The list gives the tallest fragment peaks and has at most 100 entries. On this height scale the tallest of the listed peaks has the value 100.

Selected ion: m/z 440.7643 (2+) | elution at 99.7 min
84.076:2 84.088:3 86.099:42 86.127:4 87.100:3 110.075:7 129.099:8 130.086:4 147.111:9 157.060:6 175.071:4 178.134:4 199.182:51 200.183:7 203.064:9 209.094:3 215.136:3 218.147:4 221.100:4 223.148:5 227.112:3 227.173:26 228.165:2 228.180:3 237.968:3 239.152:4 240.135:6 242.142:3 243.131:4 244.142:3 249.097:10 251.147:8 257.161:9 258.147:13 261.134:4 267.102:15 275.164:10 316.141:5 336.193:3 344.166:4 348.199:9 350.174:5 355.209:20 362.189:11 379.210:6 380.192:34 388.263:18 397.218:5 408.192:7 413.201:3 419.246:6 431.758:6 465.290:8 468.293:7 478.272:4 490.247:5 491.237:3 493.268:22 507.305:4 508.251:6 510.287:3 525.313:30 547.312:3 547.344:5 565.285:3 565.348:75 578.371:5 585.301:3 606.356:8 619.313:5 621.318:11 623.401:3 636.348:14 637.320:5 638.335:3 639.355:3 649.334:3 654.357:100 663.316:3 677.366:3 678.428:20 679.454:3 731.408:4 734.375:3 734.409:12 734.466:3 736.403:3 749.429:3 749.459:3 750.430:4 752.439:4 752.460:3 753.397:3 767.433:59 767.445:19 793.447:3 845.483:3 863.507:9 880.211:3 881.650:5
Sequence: ILEHIQK (confidence 70%) / LLEHIQK (confidence 25%)
Leucine and isoleucine cannot be told apart here.
Observed mass: 879.514 Da
Fragment matches under the best match: Imm-L/I (86.099); y_1-H2O (129.099); y_1-NH3 (130.086); y_1 (147.111); a_2 (199.182); a_2 isotope (200.183); internal LE-CO (215.136); b_2 (227.173); b_2 isotope (228.180); internal LE (243.131); internal EH-H2O (249.097); internal HI (251.147); y_2-H2O (257.161); y_2-NH3 (258.147); internal EH (267.102); y_2 (275.164); internal HIQ (379.210); internal LEH (380.192); y_3 (388.263); precursor-H2O 2+ (431.758); b_4 (493.268); y_4-H2O (507.305); internal EHIQ (508.251); y_4 (525.313); b_5 (606.356); y_5-H2O (636.348); y_5-NH3 (637.320); y_5 (654.357); b_6 (734.409); y_6-H2O (749.429); y_6-NH3 (750.430); y_6 (767.445)
Likely co-fragmented peptide: SDIPLHAK (2+), giving b_2 (203.064); y_2 (218.147); y_3 (355.209); b_4 (413.201); y_4 (468.293); y_5 (565.348); y_6 (678.428); b_7 (734.375); y_7 (793.447)

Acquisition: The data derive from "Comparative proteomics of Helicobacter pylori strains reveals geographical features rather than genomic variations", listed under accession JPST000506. Conditions of this sample: organism: Helicobacter pylori. The proteins underwent trypsin digestion.